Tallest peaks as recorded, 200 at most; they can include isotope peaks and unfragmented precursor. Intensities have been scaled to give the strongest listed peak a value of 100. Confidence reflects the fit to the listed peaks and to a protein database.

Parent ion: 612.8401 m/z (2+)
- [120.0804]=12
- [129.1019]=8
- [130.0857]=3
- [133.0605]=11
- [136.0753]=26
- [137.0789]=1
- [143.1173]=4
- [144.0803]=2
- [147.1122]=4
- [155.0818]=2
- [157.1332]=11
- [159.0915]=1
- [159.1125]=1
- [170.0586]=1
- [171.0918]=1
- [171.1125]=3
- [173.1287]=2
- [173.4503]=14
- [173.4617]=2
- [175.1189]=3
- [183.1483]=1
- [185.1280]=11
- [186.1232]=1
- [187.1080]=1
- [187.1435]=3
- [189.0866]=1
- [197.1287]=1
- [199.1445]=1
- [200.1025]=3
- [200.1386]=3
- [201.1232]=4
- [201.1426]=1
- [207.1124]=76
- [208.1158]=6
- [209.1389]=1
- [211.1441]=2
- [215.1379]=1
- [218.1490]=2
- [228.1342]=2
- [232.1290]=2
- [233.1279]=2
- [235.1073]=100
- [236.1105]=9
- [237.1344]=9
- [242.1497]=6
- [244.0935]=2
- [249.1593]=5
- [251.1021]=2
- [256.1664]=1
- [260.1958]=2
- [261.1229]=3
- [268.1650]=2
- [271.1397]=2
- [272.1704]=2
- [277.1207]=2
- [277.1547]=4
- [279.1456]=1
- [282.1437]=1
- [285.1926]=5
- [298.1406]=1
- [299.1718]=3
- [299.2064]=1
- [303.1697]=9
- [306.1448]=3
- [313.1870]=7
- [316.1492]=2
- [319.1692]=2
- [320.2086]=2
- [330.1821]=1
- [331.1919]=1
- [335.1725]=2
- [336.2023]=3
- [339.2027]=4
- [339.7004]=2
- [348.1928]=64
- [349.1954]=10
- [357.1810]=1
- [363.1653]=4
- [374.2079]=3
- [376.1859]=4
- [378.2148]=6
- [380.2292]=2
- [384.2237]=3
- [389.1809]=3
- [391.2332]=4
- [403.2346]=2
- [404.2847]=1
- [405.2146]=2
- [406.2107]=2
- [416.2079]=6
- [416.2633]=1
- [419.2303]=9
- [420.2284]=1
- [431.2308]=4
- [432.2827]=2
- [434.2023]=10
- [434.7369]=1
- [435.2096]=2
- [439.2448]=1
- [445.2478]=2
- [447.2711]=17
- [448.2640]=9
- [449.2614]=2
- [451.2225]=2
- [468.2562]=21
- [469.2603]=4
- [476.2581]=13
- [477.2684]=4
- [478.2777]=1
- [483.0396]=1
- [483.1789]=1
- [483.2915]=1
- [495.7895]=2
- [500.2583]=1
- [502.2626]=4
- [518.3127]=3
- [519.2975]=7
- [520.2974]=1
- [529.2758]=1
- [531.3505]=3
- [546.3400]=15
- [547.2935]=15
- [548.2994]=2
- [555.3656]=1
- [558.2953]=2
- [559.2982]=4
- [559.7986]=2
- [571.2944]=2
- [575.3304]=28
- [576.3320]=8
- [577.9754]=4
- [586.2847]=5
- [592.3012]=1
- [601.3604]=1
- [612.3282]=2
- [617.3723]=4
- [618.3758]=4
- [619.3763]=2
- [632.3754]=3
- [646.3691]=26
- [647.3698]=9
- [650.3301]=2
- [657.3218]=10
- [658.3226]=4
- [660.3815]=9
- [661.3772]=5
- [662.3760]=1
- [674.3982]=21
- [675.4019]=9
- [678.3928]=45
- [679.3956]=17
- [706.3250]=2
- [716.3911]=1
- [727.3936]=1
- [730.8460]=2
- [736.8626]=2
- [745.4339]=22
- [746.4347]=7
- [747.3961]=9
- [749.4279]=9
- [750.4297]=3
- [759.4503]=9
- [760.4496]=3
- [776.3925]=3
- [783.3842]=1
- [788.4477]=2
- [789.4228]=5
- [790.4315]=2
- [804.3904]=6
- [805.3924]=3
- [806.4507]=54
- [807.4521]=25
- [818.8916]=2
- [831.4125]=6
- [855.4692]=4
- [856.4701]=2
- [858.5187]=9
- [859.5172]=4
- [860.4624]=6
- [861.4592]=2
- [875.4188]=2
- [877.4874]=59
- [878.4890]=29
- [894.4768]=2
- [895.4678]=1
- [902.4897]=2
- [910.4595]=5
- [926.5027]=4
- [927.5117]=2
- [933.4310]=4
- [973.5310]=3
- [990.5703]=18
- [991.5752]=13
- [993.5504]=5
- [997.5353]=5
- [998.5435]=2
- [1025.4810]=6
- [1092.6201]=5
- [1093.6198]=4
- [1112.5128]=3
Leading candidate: AYLAGAPIHVVN - almost certain
Molecular formula: C57H89N15O15
Calculated monoisotopic mass: 1223.6663 Da
Matched intensity: 57%
Neutral mass: 1223.666 Da
Order not fixed by the main ion series: A1-Y2, P7-I8
Fragment annotation: 133.0605 y(1) | 232.1290 y(2) | 468.2562 y(4) | 678.3928 y(6) | 749.4279 y(7) | 806.4507 y(8) | 877.4874 y(9) | 439.2448 y(9) 2+ | 990.5703 y(10) | 495.7895 y(10) 2+ | 235.1073 b(2) | 348.1928 b(3) | 419.2303 b(4) | 894.4768 b(9) | 993.5504 b(10) | 1092.6201 b(11) | 313.1870 y(3)-H2O | 789.4228 y(8)-NH3 | 860.4624 y(9)-NH3 | 330.1821 b(3)-H2O | 529.2758 b(6)-H2O | 207.1124 a(2) | 391.2332 a(4) | 157.1332 internal LA-CO | 183.1483 internal PI-CO | 185.1280 internal LA | 199.1445 internal VV | 200.1025 internal AGA | 209.1389 internal HV-CO | 211.1441 internal PI | 237.1344 internal HV | 242.1497 internal LAG | 249.1593 internal YL-CO | 277.1547 internal YL | 336.2023 internal HVV | 339.2027 internal GAPI | 405.2146 internal YLAG | 447.2711 internal PIHV | 546.3400 internal PIHVV | 136.0753 Y immonium | 137.0789 Y immonium 13C | 208.1158 a(2) 13C | 236.1105 b(2) 13C | 349.1954 b(3) 13C | 469.2603 y(4) 13C | 679.3956 y(6) 13C | 750.4297 y(7) 13C | 790.4315 y(8)-NH3 13C | 807.4521 y(8) 13C | 861.4592 y(9)-NH3 13C | 878.4890 y(9) 13C | 991.5752 y(10) 13C | 1093.6198 b(11) 13C

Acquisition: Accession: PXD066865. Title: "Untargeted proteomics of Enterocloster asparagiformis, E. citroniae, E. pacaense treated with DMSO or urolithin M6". Conditions of this sample: material: cell lysate; treatment: vehicle (DMSO); time: 4 h. The digestion used trypsin. Mass spectrometer used: Orbitrap Fusion.